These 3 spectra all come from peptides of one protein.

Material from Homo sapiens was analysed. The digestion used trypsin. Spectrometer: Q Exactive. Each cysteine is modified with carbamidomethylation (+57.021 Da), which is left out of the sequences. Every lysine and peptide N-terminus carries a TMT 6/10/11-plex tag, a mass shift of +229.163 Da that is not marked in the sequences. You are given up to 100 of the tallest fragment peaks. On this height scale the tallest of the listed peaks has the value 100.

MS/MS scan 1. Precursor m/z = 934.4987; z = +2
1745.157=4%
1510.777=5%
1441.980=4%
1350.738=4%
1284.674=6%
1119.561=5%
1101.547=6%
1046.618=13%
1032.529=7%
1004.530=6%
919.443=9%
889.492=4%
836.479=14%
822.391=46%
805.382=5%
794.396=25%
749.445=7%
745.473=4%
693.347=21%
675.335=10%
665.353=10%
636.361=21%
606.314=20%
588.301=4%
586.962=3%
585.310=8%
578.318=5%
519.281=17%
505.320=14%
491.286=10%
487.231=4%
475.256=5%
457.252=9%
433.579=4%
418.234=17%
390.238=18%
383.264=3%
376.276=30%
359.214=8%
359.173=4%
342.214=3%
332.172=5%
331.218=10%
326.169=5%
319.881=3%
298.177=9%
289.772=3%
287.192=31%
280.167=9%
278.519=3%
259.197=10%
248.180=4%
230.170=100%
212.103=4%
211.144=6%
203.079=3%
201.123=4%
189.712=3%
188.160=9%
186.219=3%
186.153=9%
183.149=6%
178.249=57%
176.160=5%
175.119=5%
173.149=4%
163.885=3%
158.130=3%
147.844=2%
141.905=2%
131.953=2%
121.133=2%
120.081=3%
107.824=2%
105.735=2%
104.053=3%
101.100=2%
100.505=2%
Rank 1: GMTSSEPISIMEK - 99%
Annotation:
230.170 cleaved tag
822.391 b6
287.192 b1
376.276 y1
794.396 a6
693.347 b5
636.361 y3
606.314 b4
390.238 a2
519.281 b3
418.234 b2
836.479 y5
505.320 y2
1046.618 y7
665.353 a5
259.197 a1
675.335 b5-H2O
491.286 a3
280.167 PIS-H2O internal
919.443 b7
298.177 PIS internal
749.445 y4
1032.529 b8
183.149 PI-CO internal
1101.547 b9-H2O
1004.530 a8
211.144 PI internal
578.318 a4
1119.561 b9
201.123 IS internal
588.301 b4-H2O
104.053 M immonium

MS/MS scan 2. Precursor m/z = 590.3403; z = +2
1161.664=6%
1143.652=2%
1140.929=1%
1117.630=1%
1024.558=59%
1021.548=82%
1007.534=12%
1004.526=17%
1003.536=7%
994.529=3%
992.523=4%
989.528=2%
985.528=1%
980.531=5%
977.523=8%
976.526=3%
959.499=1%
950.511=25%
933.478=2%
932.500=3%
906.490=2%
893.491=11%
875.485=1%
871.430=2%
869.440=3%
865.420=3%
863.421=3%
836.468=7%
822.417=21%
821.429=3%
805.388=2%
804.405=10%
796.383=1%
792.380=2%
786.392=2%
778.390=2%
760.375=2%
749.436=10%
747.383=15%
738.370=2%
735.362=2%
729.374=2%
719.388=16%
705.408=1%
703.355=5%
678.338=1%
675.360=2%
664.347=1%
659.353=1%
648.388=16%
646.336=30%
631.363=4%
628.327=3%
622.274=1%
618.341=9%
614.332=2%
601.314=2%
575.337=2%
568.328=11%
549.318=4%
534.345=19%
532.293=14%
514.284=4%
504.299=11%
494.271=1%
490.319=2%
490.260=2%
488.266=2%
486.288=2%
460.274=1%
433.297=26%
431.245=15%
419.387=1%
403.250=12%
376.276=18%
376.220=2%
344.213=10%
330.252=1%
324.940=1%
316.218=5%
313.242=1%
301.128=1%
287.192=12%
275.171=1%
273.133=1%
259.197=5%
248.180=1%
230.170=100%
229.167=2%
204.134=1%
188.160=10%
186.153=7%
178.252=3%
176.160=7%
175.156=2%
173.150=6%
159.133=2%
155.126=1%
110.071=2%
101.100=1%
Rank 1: GGSTNTGK - 99%
Annotation:
230.170 cleaved tag
646.336 b5
433.297 y2
534.345 y3
376.276 y1
648.388 y4
719.388 a6
747.383 b6
431.245 b3
532.293 b4
287.192 b1
403.250 a3
504.299 a4
893.491 y7
749.436 y5
804.405 b7
344.213 b2
618.341 a5
836.468 y6
259.197 a1
316.218 a2
631.363 y4-NH3
514.284 b4-H2O
628.327 b5-H2O
729.374 b6-H2O
786.392 b7-H2O
875.485 y7-H2O

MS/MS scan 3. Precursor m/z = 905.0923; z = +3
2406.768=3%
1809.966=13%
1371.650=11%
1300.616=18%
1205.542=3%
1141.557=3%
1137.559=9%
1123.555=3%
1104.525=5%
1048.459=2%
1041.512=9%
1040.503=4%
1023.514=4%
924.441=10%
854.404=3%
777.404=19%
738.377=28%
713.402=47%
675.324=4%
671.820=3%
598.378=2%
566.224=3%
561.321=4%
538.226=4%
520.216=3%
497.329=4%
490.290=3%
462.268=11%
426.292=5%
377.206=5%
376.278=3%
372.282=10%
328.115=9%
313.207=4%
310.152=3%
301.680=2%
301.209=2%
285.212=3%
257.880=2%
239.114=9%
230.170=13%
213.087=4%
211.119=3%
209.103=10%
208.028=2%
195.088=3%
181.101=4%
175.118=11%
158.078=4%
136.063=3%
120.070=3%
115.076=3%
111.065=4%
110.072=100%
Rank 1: M(+15.99)IATDPDDTHAYNVADFESLSR - 99%
Annotation:
110.072 H immonium
713.402 b5-CH4SO
738.377 y6
777.404 b5
1300.616 y11
230.170 cleaved tag
462.268 y4
175.118 y1
1371.650 y12
209.103 HA internal
924.441 y8
328.115 DPD internal
1137.559 y10
239.114 TH internal
426.292 b2-CH4SO
377.206 b1
1104.525 b8
213.087 DP internal
1040.503 b8-CH4SO
497.329 b3-CH4SO
1023.514 y9
561.321 b3
566.224 PDDTH internal
671.820 b10++
1205.542 b9
310.152 THA internal
1141.557 b9-CH4SO
490.290 b2
211.119 TH-CO internal
598.378 b4-CH4SO

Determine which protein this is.
Collagen alpha-1(XII) chain (COL12A1, Q99715).